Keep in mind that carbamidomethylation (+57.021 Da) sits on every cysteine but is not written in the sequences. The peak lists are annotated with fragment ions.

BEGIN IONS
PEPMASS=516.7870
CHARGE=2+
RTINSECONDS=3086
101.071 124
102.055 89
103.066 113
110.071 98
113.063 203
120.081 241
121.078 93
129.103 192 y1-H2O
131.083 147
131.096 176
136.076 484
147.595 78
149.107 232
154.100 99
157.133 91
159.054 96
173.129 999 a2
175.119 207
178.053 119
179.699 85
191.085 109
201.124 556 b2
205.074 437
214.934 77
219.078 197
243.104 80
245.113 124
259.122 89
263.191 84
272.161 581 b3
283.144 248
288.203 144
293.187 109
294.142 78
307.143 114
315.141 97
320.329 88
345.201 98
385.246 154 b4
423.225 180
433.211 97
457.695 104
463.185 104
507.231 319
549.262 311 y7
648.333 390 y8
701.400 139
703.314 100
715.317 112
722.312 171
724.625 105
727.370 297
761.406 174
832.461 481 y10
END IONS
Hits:
* TVAIVGGSGSGK (very likely, 90%)
PTMs: none; Chemical formula: C43H77N13O16; Monoisotopic mass: 1031.5611 Da; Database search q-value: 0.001

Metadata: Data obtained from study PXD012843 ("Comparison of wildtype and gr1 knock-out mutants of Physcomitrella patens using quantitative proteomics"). The biological material was derived from Physcomitrium patens. Experimental condition: material: protonema; treatment: low light; mixed genotypes: wild type background (plastid roGFP2 sensor line) and gr1 knockout. The digesting enzyme was trypsin. Fragmentation was carried out by HCD, with Q Exactive as the instrument.